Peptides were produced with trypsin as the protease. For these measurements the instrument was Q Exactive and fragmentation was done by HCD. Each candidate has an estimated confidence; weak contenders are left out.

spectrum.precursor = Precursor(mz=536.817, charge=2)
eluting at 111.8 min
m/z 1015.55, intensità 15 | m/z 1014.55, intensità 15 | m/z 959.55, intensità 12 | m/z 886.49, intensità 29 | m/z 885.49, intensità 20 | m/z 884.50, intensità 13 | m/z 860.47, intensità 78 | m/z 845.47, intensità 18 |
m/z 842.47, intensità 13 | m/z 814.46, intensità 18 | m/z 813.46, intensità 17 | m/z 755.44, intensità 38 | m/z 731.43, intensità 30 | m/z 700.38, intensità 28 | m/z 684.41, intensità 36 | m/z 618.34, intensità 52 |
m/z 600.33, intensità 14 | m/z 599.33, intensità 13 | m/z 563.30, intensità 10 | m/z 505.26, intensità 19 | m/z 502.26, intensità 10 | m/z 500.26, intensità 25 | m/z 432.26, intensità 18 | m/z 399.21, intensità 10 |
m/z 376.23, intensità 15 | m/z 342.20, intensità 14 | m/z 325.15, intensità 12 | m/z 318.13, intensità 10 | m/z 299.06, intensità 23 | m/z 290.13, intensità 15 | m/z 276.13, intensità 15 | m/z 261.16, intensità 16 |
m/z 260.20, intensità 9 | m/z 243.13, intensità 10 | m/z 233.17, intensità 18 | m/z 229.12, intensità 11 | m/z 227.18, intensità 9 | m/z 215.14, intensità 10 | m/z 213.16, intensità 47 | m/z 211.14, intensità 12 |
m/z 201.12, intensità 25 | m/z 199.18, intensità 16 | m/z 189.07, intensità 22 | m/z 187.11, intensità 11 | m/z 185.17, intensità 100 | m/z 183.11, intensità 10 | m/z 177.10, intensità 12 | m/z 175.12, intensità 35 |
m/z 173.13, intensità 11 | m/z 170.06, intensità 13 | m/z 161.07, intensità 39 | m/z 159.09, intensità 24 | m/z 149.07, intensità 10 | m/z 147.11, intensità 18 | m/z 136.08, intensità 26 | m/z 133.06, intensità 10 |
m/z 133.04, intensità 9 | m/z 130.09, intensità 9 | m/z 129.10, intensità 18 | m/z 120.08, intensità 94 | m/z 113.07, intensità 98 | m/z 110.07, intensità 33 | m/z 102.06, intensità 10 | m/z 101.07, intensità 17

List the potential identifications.
1) LVELLESAAK, probability 99%

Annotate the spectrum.
147.11 y1+
505.26 y5+
618.34 y6+
731.43 y7+
860.47 y8+
959.55 y9+
213.16 b2+
342.20 b3+
129.10 y1-H2O+
130.09 y1-NH3+
201.12 y2-NH3+
600.33 y6-H2O+
842.47 y8-H2O+
185.17 a2+
102.06 E immonium

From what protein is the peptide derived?
MYB binding protein 1a (MYBBP1A, A0A8V1AI99, Gallus gallus), residues 249 to 258.

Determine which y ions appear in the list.
y1, y5, y6, y7, y8 and y9.

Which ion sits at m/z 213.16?
The identity of the m/z 213.16 peak is b2+: the first 2 residues (LV), charge 1+.

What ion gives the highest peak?
At m/z 185.17 the ion is a2+, which denotes the first 2 residues (LV), charge 1+, minus CO.